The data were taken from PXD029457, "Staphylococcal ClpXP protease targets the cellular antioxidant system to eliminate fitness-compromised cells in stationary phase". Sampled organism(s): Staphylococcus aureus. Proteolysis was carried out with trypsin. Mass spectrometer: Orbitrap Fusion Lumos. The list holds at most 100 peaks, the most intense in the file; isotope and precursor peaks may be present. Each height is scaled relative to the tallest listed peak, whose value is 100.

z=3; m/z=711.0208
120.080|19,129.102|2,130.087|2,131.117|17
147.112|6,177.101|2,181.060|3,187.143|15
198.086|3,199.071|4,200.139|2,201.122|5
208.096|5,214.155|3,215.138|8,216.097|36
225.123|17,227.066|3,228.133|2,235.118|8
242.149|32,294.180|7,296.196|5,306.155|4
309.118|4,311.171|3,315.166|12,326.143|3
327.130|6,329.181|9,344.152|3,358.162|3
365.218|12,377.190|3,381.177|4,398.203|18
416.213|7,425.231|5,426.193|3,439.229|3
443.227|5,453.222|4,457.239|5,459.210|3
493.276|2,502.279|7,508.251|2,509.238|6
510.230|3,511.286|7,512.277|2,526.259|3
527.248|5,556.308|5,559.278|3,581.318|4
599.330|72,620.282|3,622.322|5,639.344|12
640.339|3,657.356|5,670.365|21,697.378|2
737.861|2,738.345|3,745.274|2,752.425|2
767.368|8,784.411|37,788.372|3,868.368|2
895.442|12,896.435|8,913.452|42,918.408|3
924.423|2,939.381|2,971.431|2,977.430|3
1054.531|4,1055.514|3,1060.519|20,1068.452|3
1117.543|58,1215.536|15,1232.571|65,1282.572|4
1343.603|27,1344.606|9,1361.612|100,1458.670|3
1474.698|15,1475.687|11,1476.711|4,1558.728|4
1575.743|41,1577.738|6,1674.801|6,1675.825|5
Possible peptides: {"IQSQVTIEDGFENAPHAFK": "99%"}
Mods: none; Molecular formula: C95H143N25O31; Precursor error: +1.1 ppm; Explained intensity: 80%; Bond coverage: 17 of 18; Observed mass: 2130.041 Da; Residues whose order the peaks leave open: I1-Q2
What each peak is: 120.080 [immonium F], 129.102 [y1-18], 130.087 [y1-17], 147.112 [y1], 187.143 [int(TI-28)], 198.086 [int(QS-18)], 200.139 [int(QV-28)], 201.122 [int(VT)], 214.155 [a2], 215.138 [int(TI)], 216.097 [int(QS)], 225.123 [b2-17], 228.133 [int(QV)], 235.118 [int(PH)], 242.149 [b2], 294.180 [y2], 306.155 [int(APH)], 311.171 [b3-18], 315.166 [int(SQV)], 329.181 [b3], 358.162 [int(IED)], 365.218 [y3], 377.190 [int(APHA)], 416.213 [int(SQVT)], 439.229 [b4-18], 443.227 [int(QSQV)], 453.222 [int(PHAF)], 457.239 [b4], 459.210 [int(TIED)], 502.279 [y4], 556.308 [b5], 559.278 [y10(2+)], 599.330 [y5], 639.344 [b6-18], 657.356 [b6], 670.365 [y6], 737.861 [y13(2+)], 752.425 [b7-18], 784.411 [y7], 788.372 [y14(2+)], 895.442 [y8-18], 913.452 [y8], 1060.519 [y9], 1117.543 [y10], 1215.536 [y11-17], 1232.571 [y11], 1343.603 [y12-18], 1344.606 [y12-18 M+1], 1361.612 [y12], 1474.698 [y13], 1558.728 [y14-17], 1575.743 [y14], 1674.801 [y15]